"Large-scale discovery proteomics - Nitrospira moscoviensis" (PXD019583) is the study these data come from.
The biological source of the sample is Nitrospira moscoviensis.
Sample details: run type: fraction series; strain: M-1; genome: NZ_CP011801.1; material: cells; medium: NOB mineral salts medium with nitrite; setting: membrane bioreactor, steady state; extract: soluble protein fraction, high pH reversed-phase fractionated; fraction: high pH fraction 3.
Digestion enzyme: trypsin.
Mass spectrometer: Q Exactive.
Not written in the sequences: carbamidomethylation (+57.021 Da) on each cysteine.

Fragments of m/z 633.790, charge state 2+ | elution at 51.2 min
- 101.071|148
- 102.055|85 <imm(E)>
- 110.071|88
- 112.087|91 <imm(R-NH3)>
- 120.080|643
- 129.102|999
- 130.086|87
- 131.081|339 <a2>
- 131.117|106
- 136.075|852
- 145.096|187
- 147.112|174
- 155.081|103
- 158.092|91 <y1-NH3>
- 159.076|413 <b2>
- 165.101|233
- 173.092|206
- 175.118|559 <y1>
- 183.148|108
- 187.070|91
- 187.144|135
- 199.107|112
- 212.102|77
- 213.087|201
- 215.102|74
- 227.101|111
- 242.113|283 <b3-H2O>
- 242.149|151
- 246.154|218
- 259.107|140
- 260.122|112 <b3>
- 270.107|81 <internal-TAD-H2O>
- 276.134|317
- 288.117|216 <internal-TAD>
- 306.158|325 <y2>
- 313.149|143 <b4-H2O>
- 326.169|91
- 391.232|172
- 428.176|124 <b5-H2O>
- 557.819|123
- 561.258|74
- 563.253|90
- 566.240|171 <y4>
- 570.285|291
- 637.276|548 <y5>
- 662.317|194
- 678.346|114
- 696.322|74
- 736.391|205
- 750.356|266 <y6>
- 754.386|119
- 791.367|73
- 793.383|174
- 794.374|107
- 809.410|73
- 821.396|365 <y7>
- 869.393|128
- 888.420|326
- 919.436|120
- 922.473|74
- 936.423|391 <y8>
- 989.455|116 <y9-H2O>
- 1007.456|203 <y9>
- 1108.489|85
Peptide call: SATADALAMEMR
Match probability: 0.99
PTMs: none; Bonds covered: 9 of 11; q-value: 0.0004; From protein: Putative Vitamin B12 import system, periplasmic binding protein BtuF (NITMOv2_1827, A0A0K2GCB6); Species: Nitrospira moscoviensis